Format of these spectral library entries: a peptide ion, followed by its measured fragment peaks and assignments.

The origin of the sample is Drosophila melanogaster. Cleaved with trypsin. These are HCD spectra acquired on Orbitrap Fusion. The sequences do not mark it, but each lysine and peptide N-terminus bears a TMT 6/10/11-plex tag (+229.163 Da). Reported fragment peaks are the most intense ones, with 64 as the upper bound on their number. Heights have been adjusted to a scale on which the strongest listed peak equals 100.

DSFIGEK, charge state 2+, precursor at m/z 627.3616
120.08 ... 2 (Imm-F)
158.14 ... 2
173.15 ... 4
175.12 ... 6
175.16 ... 3
176.16 ... 7
186.15 ... 5
188.16 ... 9
229.17 ... 2
230.17 ... 100 (tag ion)
235.11 ... 2 (internal-SF)
247.20 ... 3
248.18 ... 20
273.21 ... 14
313.24 ... 2
330.27 ... 2
345.20 ... 54 (b1)
358.23 ... 4
376.28 ... 50 (y1)
397.23 ... 2
404.21 ... 2
404.23 ... 16 (a2)
405.21 ... 3 (internal-SFIG)
414.22 ... 3 (b2-H2O)
432.23 ... 40 (b2)
471.31 ... 3
487.31 ... 2 (y2-H2O)
505.32 ... 14 (y2)
518.30 ... 2
533.29 ... 3
542.35 ... 6
549.29 ... 4
551.30 ... 34 (a3)
561.29 ... 7 (b3-H2O)
562.34 ... 81 (y3)
579.30 ... 75 (b3)
595.37 ... 2
604.36 ... 2
612.36 ... 3
618.36 ... 12 (precursor-H2O^2)
664.39 ... 18 (a4)
675.43 ... 35 (y4)
692.38 ... 44 (b4)
749.40 ... 19 (b5)
751.40 ... 2
752.40 ... 3
754.41 ... 3
791.42 ... 2
822.49 ... 16 (y5)
850.45 ... 11 (a6)
878.45 ... 27 (b6)
891.52 ... 2 (y6-H2O)
895.48 ... 3
896.46 ... 18
909.53 ... 40 (y6)
939.46 ... 2
1006.54 ... 2
1024.55 ... 20
1066.57 ... 2
1077.58 ... 3
1078.57 ... 8
1095.59 ... 40
1096.59 ... 83
1098.60 ... 66
Reliability: 0.99

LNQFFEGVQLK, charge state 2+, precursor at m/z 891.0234
120.08 ... 7 (Imm-F)
136.08 ... 3
169.13 ... 4
173.15 ... 3
175.12 ... 3
175.16 ... 3
176.16 ... 5
186.15 ... 4
188.16 ... 6
197.13 ... 3
229.17 ... 3
230.17 ... 100 (tag ion)
243.11 ... 5 (internal-NQ)
248.18 ... 5
315.26 ... 21 (a1)
326.17 ... 3
343.25 ... 30 (b1)
360.28 ... 3
376.28 ... 50 (y1)
390.18 ... 3 (internal-NQF)
429.30 ... 5 (a2)
457.30 ... 25 (b2)
463.31 ... 3
474.32 ... 8
489.36 ... 26 (y2)
557.36 ... 16 (a3)
585.36 ... 35 (b3)
591.37 ... 3
599.41 ... 3 (y3-H2O)
600.39 ... 7 (y3-NH3)
617.42 ... 25 (y3)
626.44 ... 3
692.34 ... 9
704.43 ... 17 (a4)
716.49 ... 6 (y4)
732.42 ... 30 (b4)
773.51 ... 31 (y5)
842.99 ... 7
851.50 ... 9 (a5)
855.41 ... 4
879.49 ... 17 (b5)
882.51 ... 16 (precursor-NH3^2)
884.54 ... 3 (y6-H2O)
902.55 ... 16 (y6)
916.53 ... 10
969.45 ... 10
980.54 ... 6 (a6)
1008.53 ... 22 (b6)
1049.62 ... 18 (y7)
1065.56 ... 23 (b7)
1082.53 ... 3
1136.63 ... 10 (a8)
1164.62 ... 17 (b8)
1181.65 ... 3
1196.69 ... 11 (y8)
1292.68 ... 13 (b9)
1307.72 ... 3 (y9-NH3)
1324.74 ... 4 (y9)
1405.77 ... 5 (b10)
1438.79 ... 7 (y10)
1551.87 ... 3
1606.89 ... 3
1622.91 ... 8
1623.91 ... 16
Reliability: 0.99

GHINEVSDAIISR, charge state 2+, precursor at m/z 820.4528
158.09 ... 7 (y1-NH3)
175.12 ... 31 (y1)
185.13 ... 4 (internal-AI)
188.16 ... 4
201.12 ... 3 (internal-IS)
223.16 ... 7 (internal-HI-CO)
230.17 ... 37 (tag ion)
244.09 ... 3 (internal-NE)
245.12 ... 13 (y2-NH3)
251.15 ... 5 (internal-HI)
259.20 ... 9 (a1)
262.15 ... 10 (y2)
274.10 ... 4 (internal-SDA)
287.19 ... 32 (b1)
326.19 ... 6
358.21 ... 9 (y3-NH3)
375.23 ... 8 (y3)
380.26 ... 4
387.19 ... 4 (internal-SDAI)
390.71 ... 27
396.26 ... 37 (a2)
424.25 ... 68 (b2)
426.25 ... 5
440.25 ... 12 (b6^2)
483.76 ... 4 (b7^2)
488.32 ... 5 (y4)
509.34 ... 15 (a3)
532.27 ... 9 (b8-H2O^2)
537.33 ... 26 (b3)
541.28 ... 38 (b8^2)
541.35 ... 5 (y5-H2O)
559.36 ... 100 (y5)
576.80 ... 13 (b9^2)
651.38 ... 18 (b4)
674.38 ... 6 (y6)
752.43 ... 10 (a5)
761.42 ... 11 (y7)
780.42 ... 21 (b5)
811.45 ... 5 (precursor-H2O^2)
811.95 ... 12
851.49 ... 4 (a6)
860.48 ... 17 (y8)
879.49 ... 11 (b6)
966.52 ... 3 (b7)
989.53 ... 8 (y9)
1081.55 ... 28 (b8)
1086.55 ... 6 (y10-NH3)
1103.57 ... 29 (y10)
1152.59 ... 16 (b9)
1216.65 ... 15 (y11)
1217.66 ... 18 (y11 M+1)
1265.67 ... 7 (b10)
1266.67 ... 8 (b10 M+1)
1353.71 ... 4 (y12)
1354.72 ... 6 (y12 M+1)
1410.73 ... 6
1411.74 ... 10
1465.75 ... 6
1467.76 ... 7
1481.77 ... 8
1482.77 ... 27
1483.77 ... 30
1484.78 ... 33
1485.78 ... 36
Reliability: 0.99

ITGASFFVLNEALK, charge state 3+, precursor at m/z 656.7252
120.08 ... 100 (Imm-F)
136.08 ... 3
185.16 ... 3 (internal-VL-CO)
210.15 ... 4
211.14 ... 2
213.16 ... 3 (internal-VL)
216.10 ... 4 (internal-GAS)
219.15 ... 3 (internal-FV-CO)
226.08 ... 5 (internal-NE-H2O)
228.13 ... 9 (internal-LN)
230.17 ... 30 (tag ion)
244.09 ... 12 (internal-NE)
247.14 ... 2 (internal-FV)
248.18 ... 3
315.13 ... 5 (internal-NEA)
315.26 ... 4 (a1)
321.19 ... 3
340.15 ... 4
343.25 ... 9 (b1)
357.18 ... 5 (internal-LNE)
376.28 ... 84 (y1)
383.19 ... 3
394.73 ... 5
395.23 ... 5
403.73 ... 3
444.30 ... 4 (b2)
477.27 ... 4
489.36 ... 64 (y2)
501.32 ... 7 (b3)
505.32 ... 2
539.34 ... 4
544.37 ... 4 (a4)
560.40 ... 52 (y3)
572.36 ... 19 (b4)
579.30 ... 3
631.40 ... 3 (a5)
641.38 ... 27 (b5-H2O)
659.39 ... 50 (b5)
671.43 ... 6 (y4-H2O)
678.37 ... 3
680.88 ... 2
689.44 ... 20 (y4)
699.42 ... 3
700.42 ... 3
704.89 ... 2
705.39 ... 3
760.45 ... 2
778.47 ... 14 (a6)
786.46 ... 10 (y5-NH3)
788.45 ... 18 (b6-H2O)
797.48 ... 2
803.48 ... 31 (y5)
806.46 ... 96 (b6)
814.45 ... 6
899.54 ... 9 (y6-NH3)
916.57 ... 14 (y6)
925.53 ... 10 (a7)
926.54 ... 10 (a7 M+1)
953.53 ... 70 (b7)
1024.60 ... 5 (a8)
1052.60 ... 27 (b8)
1053.60 ... 27 (b8 M+1)
1165.68 ... 3 (b9)
1166.68 ... 4 (b9 M+1)
Reliability: 0.99

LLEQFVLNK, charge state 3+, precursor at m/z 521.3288
120.08 ... 62 (Imm-F)
173.09 ... 5
183.11 ... 1
185.16 ... 4 (internal-VL-CO)
188.16 ... 1
213.16 ... 1 (internal-VL)
216.14 ... 1
219.15 ... 4 (internal-FV-CO)
228.13 ... 1 (internal-LN)
230.17 ... 35 (tag ion)
231.11 ... 1
240.10 ... 3 (internal-EQ-H2O)
241.08 ... 1
247.14 ... 1 (internal-FV)
248.18 ... 1
258.11 ... 2 (internal-EQ)
293.19 ... 3
299.06 ... 1
301.06 ... 1
301.71 ... 1
302.20 ... 1 (y3^2)
313.24 ... 2
315.26 ... 6 (a1)
330.27 ... 2
343.25 ... 20 (b1)
357.22 ... 2
376.28 ... 31 (y1)
386.26 ... 1
416.25 ... 1
428.34 ... 3 (a2)
456.34 ... 31 (b2)
472.31 ... 1 (y2-H2O)
473.29 ... 10 (y2-NH3)
490.32 ... 75 (y2)
501.29 ... 4
515.32 ... 2
557.39 ... 5 (a3)
585.38 ... 55 (b3)
602.41 ... 15
603.40 ... 84 (y3)
614.37 ... 1
643.38 ... 7
685.44 ... 17 (y4-NH3)
702.47 ... 14 (y4)
713.44 ... 100 (b4)
756.46 ... 4
757.46 ... 4
815.48 ... 2
817.53 ... 1
832.51 ... 15 (y5-NH3)
843.48 ... 2 (b5-NH3)
849.54 ... 3 (y5)
860.51 ... 42 (b5)
870.55 ... 1
931.58 ... 1 (a6)
932.59 ... 2
959.58 ... 6 (b6)
960.58 ... 7 (y6-NH3)
Reliability: 0.99